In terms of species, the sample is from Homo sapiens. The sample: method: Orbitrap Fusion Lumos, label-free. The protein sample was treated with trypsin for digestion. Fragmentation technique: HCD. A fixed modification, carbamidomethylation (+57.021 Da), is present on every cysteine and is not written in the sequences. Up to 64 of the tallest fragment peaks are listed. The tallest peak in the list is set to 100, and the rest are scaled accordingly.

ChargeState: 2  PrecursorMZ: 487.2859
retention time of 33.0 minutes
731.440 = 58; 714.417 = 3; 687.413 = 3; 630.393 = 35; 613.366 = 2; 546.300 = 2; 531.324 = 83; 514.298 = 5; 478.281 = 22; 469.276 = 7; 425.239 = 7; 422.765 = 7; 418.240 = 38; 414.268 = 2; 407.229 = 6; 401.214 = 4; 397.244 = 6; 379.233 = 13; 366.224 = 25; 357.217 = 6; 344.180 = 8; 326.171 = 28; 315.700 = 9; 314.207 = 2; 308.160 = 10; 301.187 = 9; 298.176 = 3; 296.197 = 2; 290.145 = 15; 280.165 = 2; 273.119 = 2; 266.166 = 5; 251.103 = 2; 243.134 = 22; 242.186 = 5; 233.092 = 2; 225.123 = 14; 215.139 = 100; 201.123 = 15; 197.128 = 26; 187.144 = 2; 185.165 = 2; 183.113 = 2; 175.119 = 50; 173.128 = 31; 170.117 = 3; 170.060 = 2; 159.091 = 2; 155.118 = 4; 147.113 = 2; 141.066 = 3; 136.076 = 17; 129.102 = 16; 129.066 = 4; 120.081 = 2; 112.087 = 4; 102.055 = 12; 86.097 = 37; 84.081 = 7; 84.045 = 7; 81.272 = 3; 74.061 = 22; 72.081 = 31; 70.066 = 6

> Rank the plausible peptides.
ELTVLKDR
Match confidence: 99%

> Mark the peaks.
175.12 → y1
290.15 → y2
418.24 → y3
531.32 → y4
266.17 → y4^2
630.39 → y5
315.70 → y5^2
731.44 → y6
366.22 → y6^2
422.77 → y7^2
243.13 → b2
344.18 → b3
273.12 → y2-NH3
401.21 → y3-NH3
514.30 → y4-NH3
613.37 → y5-NH3
714.42 → y6-NH3
357.22 → y6-H2O^2
225.12 → b2-H2O
326.17 → b3-H2O
425.24 → b4-H2O
102.06 → a1
215.14 → a2
478.28 → parent-H2O^2
173.13 → internal TV-CO
183.11 → internal TV-H2O
201.12 → internal TV
242.19 → internal LK
296.20 → internal LTV-H2O
314.21 → internal LTV
72.08 → immonium V
74.06 → immonium T
84.05 → immonium E-H2O
84.08 → immonium K-NH3
86.10 → immonium L/I
112.09 → immonium R-NH3

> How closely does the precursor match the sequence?
From the calculated m/z, 487.2875, an error of -3.2 ppm follows.

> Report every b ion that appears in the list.
b2 and b3.

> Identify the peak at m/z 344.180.
The peak at m/z 344.180 belongs to b3, i.e. the first 3 residues (ELT), charge 1+.